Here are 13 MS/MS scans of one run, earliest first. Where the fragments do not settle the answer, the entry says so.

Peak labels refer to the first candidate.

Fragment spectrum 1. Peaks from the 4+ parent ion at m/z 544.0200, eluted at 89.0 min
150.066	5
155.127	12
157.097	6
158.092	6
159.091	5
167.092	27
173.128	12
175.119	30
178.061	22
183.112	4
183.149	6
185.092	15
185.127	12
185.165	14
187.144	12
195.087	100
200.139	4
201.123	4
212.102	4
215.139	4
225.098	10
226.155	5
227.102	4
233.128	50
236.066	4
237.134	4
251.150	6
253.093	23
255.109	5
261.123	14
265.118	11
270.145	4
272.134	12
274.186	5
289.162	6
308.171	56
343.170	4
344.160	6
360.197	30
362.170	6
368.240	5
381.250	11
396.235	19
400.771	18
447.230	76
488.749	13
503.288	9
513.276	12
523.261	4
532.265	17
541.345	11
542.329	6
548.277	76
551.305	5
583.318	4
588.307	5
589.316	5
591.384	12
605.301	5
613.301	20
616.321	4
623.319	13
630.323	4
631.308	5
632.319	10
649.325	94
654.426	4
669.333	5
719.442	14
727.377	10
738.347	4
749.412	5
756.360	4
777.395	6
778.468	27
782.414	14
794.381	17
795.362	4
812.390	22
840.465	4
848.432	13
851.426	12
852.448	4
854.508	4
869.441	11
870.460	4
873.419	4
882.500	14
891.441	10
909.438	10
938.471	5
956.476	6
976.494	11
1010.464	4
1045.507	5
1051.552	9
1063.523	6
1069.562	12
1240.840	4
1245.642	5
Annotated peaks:
175.12,y1
289.16,y2
360.20,y3
447.23,y4
548.28,y5
649.33,y6
812.39,y7
909.44,y8
195.09,b2
308.17,b3
551.31,b5
777.40,b7
848.43,b8
976.49,b9
488.75,b9^2+
1063.52,b10
532.27,b10^2+
632.32,b12^2+
158.09,y1-NH3
272.13,y2-NH3
343.17,y3-NH3
631.31,y6-H2O
794.38,y7-H2O
795.36,y7-NH3
1045.51,b10-H2O
523.26,b10-H2O^2+
1245.64,b12-H2O
623.32,b12-H2O^2+
167.09,a2
157.10,internal-SP-CO
173.13,internal-LS-CO
183.11,internal-LS-H2O
185.09,internal-SP
201.12,internal-LS
227.10,internal-PE
233.13,internal-PY-CO
251.15,internal-HL
261.12,internal-PY
265.12,internal-YT
344.16,internal-PYT-H2O
362.17,internal-PYT
ID: GHLSRPEAQSLSPYTTSANR at M+1 90%
Organism: Homo sapiens
Observed mass: 2172.051 Da (M+1 peak)
Residues the ladder does not order: G1-H2, S4-R5, P6-E7, L11-S12

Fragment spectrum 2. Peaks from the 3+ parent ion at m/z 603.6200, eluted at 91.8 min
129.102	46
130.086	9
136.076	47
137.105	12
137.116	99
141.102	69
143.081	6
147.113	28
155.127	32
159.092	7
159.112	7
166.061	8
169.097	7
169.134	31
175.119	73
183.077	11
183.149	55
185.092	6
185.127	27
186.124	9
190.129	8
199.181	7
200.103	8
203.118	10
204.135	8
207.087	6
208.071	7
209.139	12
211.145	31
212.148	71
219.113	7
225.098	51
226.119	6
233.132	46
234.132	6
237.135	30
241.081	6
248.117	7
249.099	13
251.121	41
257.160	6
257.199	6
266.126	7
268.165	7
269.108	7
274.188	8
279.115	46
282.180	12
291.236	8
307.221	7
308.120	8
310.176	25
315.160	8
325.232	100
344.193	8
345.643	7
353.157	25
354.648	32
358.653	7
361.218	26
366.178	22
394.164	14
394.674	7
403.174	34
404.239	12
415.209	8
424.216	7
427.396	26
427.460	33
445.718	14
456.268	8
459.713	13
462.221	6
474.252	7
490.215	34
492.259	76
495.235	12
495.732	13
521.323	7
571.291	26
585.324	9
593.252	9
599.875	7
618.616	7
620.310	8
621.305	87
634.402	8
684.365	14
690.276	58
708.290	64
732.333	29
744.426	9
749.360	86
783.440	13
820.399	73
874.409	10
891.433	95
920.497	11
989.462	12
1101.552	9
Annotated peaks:
175.12,y1
274.19,y2
361.22,y3
492.26,y4
621.31,y5
749.36,y6
820.40,y7
891.43,y8
225.10,b2
353.16,b3
490.22,b4
708.29,b6
354.65,b6^2+
403.17,b7^2+
459.71,b8^2+
989.46,b9
495.24,b9^2+
257.16,y2-NH3
344.19,y3-NH3
474.25,y4-H2O
732.33,y6-NH3
366.18,y6-H2O^2+
874.41,y8-NH3
207.09,b2-H2O
690.28,b6-H2O
345.64,b6-H2O^2+
394.16,b7-H2O^2+
462.22,a4
143.08,internal-AA
183.15,internal-PL-CO
185.09,internal-SP
185.13,internal-LA
200.10,internal-AQ
211.15,internal-PL
266.13,internal-HQ
269.11,internal-HM
282.18,internal-PLA
495.73,b9^2+ iso1
ID: SHQHMSPLAAQEMSVR 99%
Organism: Homo sapiens
Observed mass: 1807.838 Da
Residues the ladder does not order: S1-H2, M5-S6

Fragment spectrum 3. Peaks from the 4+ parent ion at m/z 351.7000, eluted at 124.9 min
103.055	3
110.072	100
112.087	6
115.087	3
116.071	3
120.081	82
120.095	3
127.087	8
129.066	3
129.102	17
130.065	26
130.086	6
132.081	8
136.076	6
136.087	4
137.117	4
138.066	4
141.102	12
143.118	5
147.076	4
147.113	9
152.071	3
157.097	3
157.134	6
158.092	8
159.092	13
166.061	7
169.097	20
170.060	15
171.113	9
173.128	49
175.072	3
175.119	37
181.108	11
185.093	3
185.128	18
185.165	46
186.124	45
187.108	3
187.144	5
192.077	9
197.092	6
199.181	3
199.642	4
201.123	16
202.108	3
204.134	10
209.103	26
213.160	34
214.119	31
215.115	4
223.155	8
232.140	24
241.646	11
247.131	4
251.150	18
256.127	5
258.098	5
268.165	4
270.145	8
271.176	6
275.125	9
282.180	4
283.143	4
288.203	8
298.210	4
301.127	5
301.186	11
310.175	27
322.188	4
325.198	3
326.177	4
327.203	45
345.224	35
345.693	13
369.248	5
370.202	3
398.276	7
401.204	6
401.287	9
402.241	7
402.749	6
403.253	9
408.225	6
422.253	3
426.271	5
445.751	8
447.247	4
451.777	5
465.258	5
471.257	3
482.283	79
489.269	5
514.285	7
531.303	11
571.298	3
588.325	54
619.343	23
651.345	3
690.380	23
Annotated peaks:
175.12,y1
232.14,y2
345.22,y3
482.28,y4
241.65,y4^2+
619.34,y5
310.18,y5^2+
690.38,y6
345.69,y6^2+
445.75,y8^2+
489.27,y9^2+
213.16,b2
514.29,b5
158.09,y1-NH3
215.12,y2-NH3
465.26,y4-NH3
185.17,a2
322.19,internal-LAH
401.20,internal-VN(deam)VS
110.07,Imm-H
112.09,Imm-R-NH3
ID: IVN(deam)VSSLAHHLGR 55%; or IVNVSSLAHHLGR at M+1 45%
The extra dalton could be deamidation or an isotope peak.
Organism: Homo sapiens
Observed mass: 1402.771 Da

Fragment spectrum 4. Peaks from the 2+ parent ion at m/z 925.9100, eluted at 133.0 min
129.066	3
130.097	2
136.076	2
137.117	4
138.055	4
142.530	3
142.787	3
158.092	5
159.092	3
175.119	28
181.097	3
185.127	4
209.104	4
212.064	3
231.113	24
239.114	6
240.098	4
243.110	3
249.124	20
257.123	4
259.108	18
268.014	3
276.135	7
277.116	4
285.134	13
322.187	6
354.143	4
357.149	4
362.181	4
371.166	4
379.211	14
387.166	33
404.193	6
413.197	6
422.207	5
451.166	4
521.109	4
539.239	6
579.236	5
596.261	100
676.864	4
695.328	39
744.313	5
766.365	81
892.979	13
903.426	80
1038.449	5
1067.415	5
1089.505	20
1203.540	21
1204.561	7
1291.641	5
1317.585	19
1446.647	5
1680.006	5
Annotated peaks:
175.12,y1
322.19,y2
379.21,y3
539.24,y4
596.26,y5
695.33,y6
766.37,y7
903.43,y8
1089.51,y9
1203.54,y10
1317.59,y11
277.12,b2
158.09,y1-NH3
362.18,y3-NH3
579.24,y5-NH3
259.11,b2-H2O
387.17,b3-H2O
249.12,a2
209.10,internal-HA
276.14,internal-FQ
159.09,Imm-W
ID: EFQQ(deam)NNWHAVGC(cam)GFR 75%; or EFQQNNWHAVGC(cam)GFR at M+1 25%
The extra dalton could be deamidation or an isotope peak.
Organism: Homo sapiens
Observed mass: 1849.805 Da

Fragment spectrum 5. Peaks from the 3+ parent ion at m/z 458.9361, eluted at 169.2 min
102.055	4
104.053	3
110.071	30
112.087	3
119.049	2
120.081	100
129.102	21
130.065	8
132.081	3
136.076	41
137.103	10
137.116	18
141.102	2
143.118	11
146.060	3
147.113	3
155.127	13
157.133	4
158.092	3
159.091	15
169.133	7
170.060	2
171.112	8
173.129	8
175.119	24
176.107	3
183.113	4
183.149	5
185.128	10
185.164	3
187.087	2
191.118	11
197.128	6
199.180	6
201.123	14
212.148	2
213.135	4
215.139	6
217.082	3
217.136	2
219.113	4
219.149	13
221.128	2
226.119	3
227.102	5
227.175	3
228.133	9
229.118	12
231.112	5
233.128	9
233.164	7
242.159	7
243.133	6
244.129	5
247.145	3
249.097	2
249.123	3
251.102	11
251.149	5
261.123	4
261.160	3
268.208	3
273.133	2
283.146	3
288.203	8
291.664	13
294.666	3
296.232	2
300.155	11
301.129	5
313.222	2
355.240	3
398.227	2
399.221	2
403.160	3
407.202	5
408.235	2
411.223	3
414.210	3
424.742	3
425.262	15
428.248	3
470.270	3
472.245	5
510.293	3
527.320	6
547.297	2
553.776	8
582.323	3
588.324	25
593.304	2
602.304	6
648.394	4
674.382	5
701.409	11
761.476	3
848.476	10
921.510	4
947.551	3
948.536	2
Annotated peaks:
175.12,y1
288.20,y2
425.26,y3
213.14,y3^2+
588.32,y4
294.67,y4^2+
701.41,y5
848.48,y6
424.74,y6^2+
947.55,y7
244.13,b2
428.25,b4
527.32,b5
674.38,b6
158.09,y1-NH3
408.24,y3-NH3
226.12,b2-H2O
227.10,b2-NH3
411.22,b4-NH3
510.29,b5-NH3
143.12,internal-AV-CO
157.13,internal-LA-CO
171.11,internal-AV
185.13,internal-LA
201.12,internal-DL-CO
219.15,internal-VF-CO
229.12,internal-DL
233.16,internal-FL-CO
247.15,internal-VF
251.15,internal-HL
261.16,internal-FL
273.13,internal-YH-CO
300.16,internal-DLA
301.13,internal-YH
399.22,internal-DLAV
414.21,internal-LYH
110.07,Imm-H
112.09,Imm-R-NH3
120.08,Imm-F
136.08,Imm-Y
ID: KDLAVFLYHLR 99%
Organism: Homo sapiens
Observed mass: 1373.786 Da
Residues the ladder does not order: K1-D2, L3-A4

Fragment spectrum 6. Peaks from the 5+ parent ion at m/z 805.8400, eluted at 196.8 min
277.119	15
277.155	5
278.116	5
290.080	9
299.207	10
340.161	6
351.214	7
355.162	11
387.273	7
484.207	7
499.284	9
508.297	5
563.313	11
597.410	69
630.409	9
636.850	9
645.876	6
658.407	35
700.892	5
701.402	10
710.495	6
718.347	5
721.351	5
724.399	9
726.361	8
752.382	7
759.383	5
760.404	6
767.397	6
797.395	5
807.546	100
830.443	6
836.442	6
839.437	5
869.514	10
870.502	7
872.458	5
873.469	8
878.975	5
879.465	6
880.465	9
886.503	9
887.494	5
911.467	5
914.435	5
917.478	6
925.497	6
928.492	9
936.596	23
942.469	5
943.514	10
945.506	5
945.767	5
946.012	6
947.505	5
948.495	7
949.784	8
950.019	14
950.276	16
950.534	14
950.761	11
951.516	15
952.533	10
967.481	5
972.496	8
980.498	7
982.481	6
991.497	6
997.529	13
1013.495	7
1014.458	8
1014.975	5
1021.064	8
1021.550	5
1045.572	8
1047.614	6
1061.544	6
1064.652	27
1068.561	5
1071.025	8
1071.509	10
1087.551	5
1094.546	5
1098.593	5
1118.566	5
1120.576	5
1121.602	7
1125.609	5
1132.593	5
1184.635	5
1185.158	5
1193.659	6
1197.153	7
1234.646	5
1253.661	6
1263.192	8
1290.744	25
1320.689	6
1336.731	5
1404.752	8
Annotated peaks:
387.27,y3
597.41,y5
299.21,y5^2+
710.50,y6
807.55,y7
936.60,y8
1064.65,y9
1290.74,y11
645.88,y11^2+
952.53,y16^2+
1021.06,y17^2+
1185.16,y20^2+
1263.19,y22^2+
1336.73,y23^2+
886.50,b8
872.46,b16^2+
1061.54,b19^2+
1047.61,y9-NH3
943.51,y16-H2O^2+
340.16,internal-PNQ
351.21,internal-PPR
355.16,internal-PEQ
484.21,internal-PEQE
658.41,internal-PPRPPL
ID: PMPPRPPLPNQQFGVSLQHLQEKN(deam)PEQEPIPIVLR 50%; or PMPPRPPLPNQQFGVSLQHLQ(deam)EKNPEQEPIPIVLR 35%
Too few site-determining ions to place the modification firmly.
Organism: Homo sapiens
Observed mass: 4024.164 Da

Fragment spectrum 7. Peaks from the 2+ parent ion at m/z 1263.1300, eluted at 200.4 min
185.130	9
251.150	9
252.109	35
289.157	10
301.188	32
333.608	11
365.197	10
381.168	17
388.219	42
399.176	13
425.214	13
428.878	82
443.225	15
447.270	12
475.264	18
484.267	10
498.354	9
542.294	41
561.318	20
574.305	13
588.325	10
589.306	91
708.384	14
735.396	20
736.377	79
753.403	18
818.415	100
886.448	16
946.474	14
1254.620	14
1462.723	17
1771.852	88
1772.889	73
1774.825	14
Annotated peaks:
301.19,y3
388.22,y4
574.31,y5
818.42,y7
946.47,y9
1462.72,y14
1771.85,y17
886.45,y17^2+
753.40,b6
475.26,b4-NH3
588.33,b5-H2O
589.31,b5-NH3
735.40,b6-H2O
736.38,b6-NH3
251.15,internal-LH
252.11,internal-HN
399.18,internal-HNF
ID: QLLHNFPPDQLTSSGAPFWSGPK at M+1 90%
Organism: Homo sapiens
Observed mass: 2524.245 Da (M+1 peak)
Residues the ladder does not order: Q1-F6, P7-D9, Q10-S14, G15-A16, P17-F18, G21-K23

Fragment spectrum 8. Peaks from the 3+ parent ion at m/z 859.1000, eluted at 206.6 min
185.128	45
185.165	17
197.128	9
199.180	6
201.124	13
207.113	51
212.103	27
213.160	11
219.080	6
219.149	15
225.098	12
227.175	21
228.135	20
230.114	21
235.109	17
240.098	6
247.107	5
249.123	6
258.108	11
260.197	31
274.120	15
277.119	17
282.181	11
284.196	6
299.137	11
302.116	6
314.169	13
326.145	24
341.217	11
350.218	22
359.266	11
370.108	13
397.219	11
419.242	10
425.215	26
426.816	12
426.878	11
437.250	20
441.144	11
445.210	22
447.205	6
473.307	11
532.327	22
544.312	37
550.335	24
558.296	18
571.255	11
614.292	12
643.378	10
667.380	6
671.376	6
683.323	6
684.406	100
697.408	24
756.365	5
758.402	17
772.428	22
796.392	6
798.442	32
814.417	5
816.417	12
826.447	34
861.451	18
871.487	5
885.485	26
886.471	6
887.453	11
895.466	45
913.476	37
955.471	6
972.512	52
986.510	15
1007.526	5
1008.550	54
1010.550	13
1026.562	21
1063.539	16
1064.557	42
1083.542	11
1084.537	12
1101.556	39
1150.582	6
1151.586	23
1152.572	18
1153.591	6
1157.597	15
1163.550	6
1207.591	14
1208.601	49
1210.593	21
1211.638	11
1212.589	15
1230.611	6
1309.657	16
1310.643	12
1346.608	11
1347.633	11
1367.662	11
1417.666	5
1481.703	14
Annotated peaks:
260.20,y2
359.27,y3
473.31,y4
684.41,y6
798.44,y7
885.49,y8
972.51,y9
1101.56,y10
213.16,b2
350.22,b3
437.25,b4
550.34,b5
697.41,b6
826.45,b7
913.48,b8
1026.56,b9
1157.60,b10
667.38,y6-NH3
955.47,y9-NH3
1083.54,y10-H2O
1084.54,y10-NH3
1212.59,y11-NH3
419.24,b4-H2O
532.33,b5-H2O
895.47,b8-H2O
1008.55,b9-H2O
185.17,a2
201.12,internal-SL
212.10,internal-NP
219.08,internal-MS
225.10,internal-HS
230.11,internal-TQ
240.10,internal-QE-H2O
249.12,internal-FE-CO
258.11,internal-QE
277.12,internal-FE
299.14,internal-SNP
326.15,internal-NPN
425.22,internal-PNNV
ID: LVHSLFESIMSTQESSNPNNVLK at M+1 85%; or LVHSLFESIMSTQ(deam)ESSNPNNVLK 5%
The extra dalton could be deamidation or an isotope peak.
Organism: Homo sapiens
Observed mass: 2574.278 Da (M+1 peak)
Residues the ladder does not order: L1-V2, S11-Q13, P18-N19, L22-K23

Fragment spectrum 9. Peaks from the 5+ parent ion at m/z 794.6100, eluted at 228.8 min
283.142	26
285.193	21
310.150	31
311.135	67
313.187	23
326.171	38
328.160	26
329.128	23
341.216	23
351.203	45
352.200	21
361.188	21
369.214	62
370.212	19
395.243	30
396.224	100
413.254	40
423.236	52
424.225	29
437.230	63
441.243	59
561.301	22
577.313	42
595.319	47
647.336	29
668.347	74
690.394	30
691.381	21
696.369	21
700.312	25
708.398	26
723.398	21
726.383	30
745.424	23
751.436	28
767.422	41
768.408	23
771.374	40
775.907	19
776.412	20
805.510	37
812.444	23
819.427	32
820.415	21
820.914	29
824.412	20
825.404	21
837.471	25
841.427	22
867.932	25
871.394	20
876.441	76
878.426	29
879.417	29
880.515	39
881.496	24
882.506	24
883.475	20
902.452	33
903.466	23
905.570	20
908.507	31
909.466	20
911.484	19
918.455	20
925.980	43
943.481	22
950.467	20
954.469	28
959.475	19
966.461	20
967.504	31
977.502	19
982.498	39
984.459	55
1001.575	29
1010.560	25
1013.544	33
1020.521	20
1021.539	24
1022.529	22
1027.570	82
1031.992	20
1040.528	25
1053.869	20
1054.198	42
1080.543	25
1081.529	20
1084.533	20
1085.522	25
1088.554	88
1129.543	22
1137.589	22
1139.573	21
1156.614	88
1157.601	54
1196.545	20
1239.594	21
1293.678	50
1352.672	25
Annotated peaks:
668.35,y5
767.42,y6
880.52,y7
1027.57,y8
1156.61,y9
1293.68,y10
647.34,y10^2+
775.91,y13^2+
819.43,y14^2+
876.44,y15^2+
925.98,y16^2+
1088.55,y19^2+
1053.87,y28^3+
328.16,b4
441.24,b5
595.32,b7
708.40,b8
1010.56,y8-NH3
1139.57,y9-NH3
867.93,y15-NH3^2+
310.15,b4-H2O
311.14,b4-NH3
423.24,b5-H2O
424.23,b5-NH3
577.31,b7-H2O
690.39,b8-H2O
691.38,b8-NH3
1157.60,b23-NH3^2+
413.25,a5
313.19,internal-AAGI
326.17,internal-LPD
369.21,internal-PGIT
700.31,internal-PTEEKD
776.41,y13^2+ iso1
1054.20,y28^3+ iso1
ID: QAAGIPGITPTEEKDGNLPDIVNSGSLHEFLVNLHER at M+1 85%; or QAAGIPGITPTEEKDGN(deam)LPDIVNSGSLHEFLVNLHER 5%
The extra dalton could be deamidation or an isotope peak.
Organism: Homo sapiens
Observed mass: 3968.014 Da (M+1 peak)
Residues the ladder does not order: Q1-G4, P6-G7, P10-L18, P19-I21, G25-L27, N33-R37

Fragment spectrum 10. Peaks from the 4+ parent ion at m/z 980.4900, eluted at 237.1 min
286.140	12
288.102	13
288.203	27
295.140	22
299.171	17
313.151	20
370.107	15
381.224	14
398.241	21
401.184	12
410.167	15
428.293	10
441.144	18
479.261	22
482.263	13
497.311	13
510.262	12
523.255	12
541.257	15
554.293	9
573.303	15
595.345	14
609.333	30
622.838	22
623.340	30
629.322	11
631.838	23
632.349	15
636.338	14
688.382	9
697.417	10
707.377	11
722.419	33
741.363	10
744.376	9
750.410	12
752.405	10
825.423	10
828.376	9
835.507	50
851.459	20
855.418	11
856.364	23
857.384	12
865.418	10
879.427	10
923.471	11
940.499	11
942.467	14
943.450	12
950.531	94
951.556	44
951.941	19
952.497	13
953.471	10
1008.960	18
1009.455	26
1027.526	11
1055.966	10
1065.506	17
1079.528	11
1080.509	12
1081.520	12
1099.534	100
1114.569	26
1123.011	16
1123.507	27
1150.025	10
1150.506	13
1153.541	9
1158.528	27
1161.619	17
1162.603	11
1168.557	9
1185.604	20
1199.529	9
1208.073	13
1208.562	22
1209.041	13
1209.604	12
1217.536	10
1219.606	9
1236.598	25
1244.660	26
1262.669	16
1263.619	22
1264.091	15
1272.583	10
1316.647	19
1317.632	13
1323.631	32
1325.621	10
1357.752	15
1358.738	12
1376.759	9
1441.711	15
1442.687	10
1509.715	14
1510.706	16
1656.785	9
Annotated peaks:
381.22,y3
541.26,y4
741.36,y6
855.42,y7
1099.53,y9
1236.60,y10
1323.63,y11
1509.72,y12
1656.79,y13
879.43,y14^2+
1008.96,y17^2+
1065.51,y18^2+
1123.01,y19^2+
1158.53,y20^2+
1208.07,y21^2+
609.33,b6
722.42,b7
835.51,b8
950.53,b9
1161.62,b11
1262.67,b12
631.84,b12^2+
688.38,b13^2+
752.41,b14^2+
1081.52,y9-H2O
1150.03,y20-NH3^2+
1199.53,y21-NH3^2+
1244.66,b12-H2O
622.84,b12-H2O^2+
1357.75,b13-H2O
1358.74,b13-NH3
286.14,internal-VAD
295.14,internal-PNT-H2O
299.17,internal-QVA
313.15,internal-PNT
479.26,internal-HLID
554.29,internal-PNTLQ
623.34,b12-H2O^2+ iso1
1009.46,y17^2+ iso1
1123.51,y19^2+ iso1
1510.71,y12 iso1
ID: VTSAIHLIDPNTLQVADIDGSTFWSHPFNSLC(cam)HPK at M+1 90%
Organism: Homo sapiens
Observed mass: 3917.931 Da (M+1 peak)
Residues the ladder does not order: V1-H6, P10-N11, D19-S21, P27-F28, S30-L31, H33-K35

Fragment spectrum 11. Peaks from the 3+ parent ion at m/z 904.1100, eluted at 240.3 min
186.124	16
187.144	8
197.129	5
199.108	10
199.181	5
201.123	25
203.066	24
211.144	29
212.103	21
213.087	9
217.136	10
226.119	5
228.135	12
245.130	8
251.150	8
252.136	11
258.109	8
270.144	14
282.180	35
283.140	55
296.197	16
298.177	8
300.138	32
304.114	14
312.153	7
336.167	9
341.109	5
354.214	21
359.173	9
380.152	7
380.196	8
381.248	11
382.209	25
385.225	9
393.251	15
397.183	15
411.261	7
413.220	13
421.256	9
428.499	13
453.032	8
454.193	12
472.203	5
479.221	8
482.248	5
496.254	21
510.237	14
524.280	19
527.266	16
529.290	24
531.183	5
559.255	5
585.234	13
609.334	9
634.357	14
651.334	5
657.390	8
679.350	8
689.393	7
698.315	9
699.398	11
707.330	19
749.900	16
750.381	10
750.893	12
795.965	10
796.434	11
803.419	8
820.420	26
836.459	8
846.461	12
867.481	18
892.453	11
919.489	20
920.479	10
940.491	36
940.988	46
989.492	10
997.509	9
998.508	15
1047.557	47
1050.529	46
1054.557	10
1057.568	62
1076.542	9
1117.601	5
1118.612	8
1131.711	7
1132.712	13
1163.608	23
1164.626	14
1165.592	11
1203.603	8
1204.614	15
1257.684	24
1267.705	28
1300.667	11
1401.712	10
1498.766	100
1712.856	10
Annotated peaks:
707.33,y5
820.42,y6
919.49,y7
1050.53,y8
1163.61,y9
1300.67,y10
1401.71,y11
1498.77,y12
749.90,y12^2+
1712.86,y14
892.45,y15^2+
940.99,y16^2+
1054.56,y18^2+
203.07,b2
304.11,b3
472.20,b5
529.29,y4-H2O
989.49,y17-NH3^2+
454.19,b5-H2O
585.23,b6-H2O
698.32,b7-H2O
252.14,internal-TPA-H2O
270.14,internal-TPA
283.14,internal-NPA
298.18,internal-VPT
300.14,internal-PAM
312.15,internal-N(deam)VP
336.17,internal-PTH
359.17,internal-MLN
413.22,internal-PAML
527.27,internal-PAMLN
ID: SDTPAMLNPAN(deam)VPTHLMVLC(cam)C(cam)VLR 85%; or SDTPAMLNPANVPTHLMVLC(cam)C(cam)VLR at M+1 5%; or SDTPAMLN(deam)PANVPTHLMVLC(cam)C(cam)VLR 5%
Organism: Homo sapiens
Observed mass: 2709.308 Da
Residues the ladder does not order: S1-D2, P4-A5, L7-N8, N11-V12, C20-R24

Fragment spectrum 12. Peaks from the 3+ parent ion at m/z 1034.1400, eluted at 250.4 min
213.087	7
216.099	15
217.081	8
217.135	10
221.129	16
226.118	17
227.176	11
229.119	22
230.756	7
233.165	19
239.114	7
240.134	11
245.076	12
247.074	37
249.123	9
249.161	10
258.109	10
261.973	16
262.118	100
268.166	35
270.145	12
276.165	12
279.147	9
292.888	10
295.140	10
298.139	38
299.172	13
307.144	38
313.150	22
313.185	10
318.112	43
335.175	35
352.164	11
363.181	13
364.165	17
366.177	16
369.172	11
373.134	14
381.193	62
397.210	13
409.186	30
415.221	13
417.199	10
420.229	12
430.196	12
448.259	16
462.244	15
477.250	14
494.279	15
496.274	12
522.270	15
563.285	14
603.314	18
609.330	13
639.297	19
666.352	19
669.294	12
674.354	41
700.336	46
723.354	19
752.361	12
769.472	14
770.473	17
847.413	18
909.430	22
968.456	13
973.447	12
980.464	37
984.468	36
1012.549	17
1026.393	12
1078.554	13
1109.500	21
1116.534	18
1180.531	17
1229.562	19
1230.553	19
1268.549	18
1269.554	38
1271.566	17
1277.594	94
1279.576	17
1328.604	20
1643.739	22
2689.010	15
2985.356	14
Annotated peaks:
335.18,y3
448.26,y4
563.29,y5
700.34,y6
847.41,y7
984.47,y8
1229.56,y10
262.12,b3
409.19,b4
522.27,b5
1271.57,b11
381.19,a4
494.28,a5
299.17,internal-QAV
352.16,internal-FGF
366.18,internal-HDI
373.13,internal-DEQ
430.20,internal-QSVD
ID: GFGFITFEDEQSVDQAVNMHFHDIMGK at M+1 80%; or GFGFITFEDEQSVDQ(deam)AVNMHFHDIMGK 10%
The extra dalton could be deamidation or an isotope peak.
Organism: Homo sapiens
Observed mass: 3099.398 Da (M+1 peak)

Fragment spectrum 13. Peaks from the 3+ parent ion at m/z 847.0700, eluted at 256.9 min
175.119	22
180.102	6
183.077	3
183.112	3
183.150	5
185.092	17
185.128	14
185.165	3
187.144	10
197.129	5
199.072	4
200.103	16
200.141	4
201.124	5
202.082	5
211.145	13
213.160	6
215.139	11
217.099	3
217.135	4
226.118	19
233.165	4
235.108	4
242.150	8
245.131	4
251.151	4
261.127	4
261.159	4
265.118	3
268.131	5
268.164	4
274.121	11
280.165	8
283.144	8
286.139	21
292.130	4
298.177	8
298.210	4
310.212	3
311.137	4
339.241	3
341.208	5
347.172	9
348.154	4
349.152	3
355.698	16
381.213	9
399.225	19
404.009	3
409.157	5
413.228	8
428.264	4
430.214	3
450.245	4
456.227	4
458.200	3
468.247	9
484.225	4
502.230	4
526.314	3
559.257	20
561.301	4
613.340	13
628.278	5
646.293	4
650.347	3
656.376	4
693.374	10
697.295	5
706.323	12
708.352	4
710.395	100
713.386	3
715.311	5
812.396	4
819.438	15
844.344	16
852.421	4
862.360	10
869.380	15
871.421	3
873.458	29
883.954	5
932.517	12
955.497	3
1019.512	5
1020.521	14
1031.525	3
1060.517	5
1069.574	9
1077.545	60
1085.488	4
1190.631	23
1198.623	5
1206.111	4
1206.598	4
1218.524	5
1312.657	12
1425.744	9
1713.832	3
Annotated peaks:
175.12,y1
413.23,y3
526.31,y4
613.34,y5
710.40,y6
355.70,y6^2+
873.46,y7
1020.52,y8
1077.55,y9
1190.63,y10
185.09,b2
298.18,b3
458.20,b4
559.26,b5
706.32,b6
869.38,b7
693.37,y6-NH3
1060.52,y9-NH3
280.17,b3-H2O
1085.49,b9-H2O
430.21,a4
183.11,internal-SI-H2O
183.15,internal-PL-CO
187.14,internal-IT-CO
197.13,internal-IT-H2O
201.12,internal-SI
202.08,internal-SN
211.15,internal-PL
215.14,internal-IT
217.10,internal-FS-H2O
217.14,internal-ML-CO
235.11,internal-FS
245.13,internal-ML
274.12,internal-LC(cam)
283.14,internal-FY-CO
311.14,internal-FY
348.15,internal-YPS
349.15,internal-FSN
399.23,internal-PSIT
409.16,internal-C(cam)TF
ID: SPLC(cam)TFYFSNMLGFYPSITHR at M+1 85%; or SPLC(cam)TFYFSN(deam)MLGFYPSITHR 5%
The extra dalton could be deamidation or an isotope peak.
Organism: Homo sapiens
Observed mass: 2538.188 Da (M+1 peak)
Residues the ladder does not order: S1-P2, F8-M11, T19-H20

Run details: The sample under study is from Homo sapiens. Recorded for this sample: material: eutopic endometrial stromal cells; method: SILAC spike-in standard, Q Exactive LC-MS/MS. Digestion enzyme: trypsin. The data were collected using HCD fragmentation.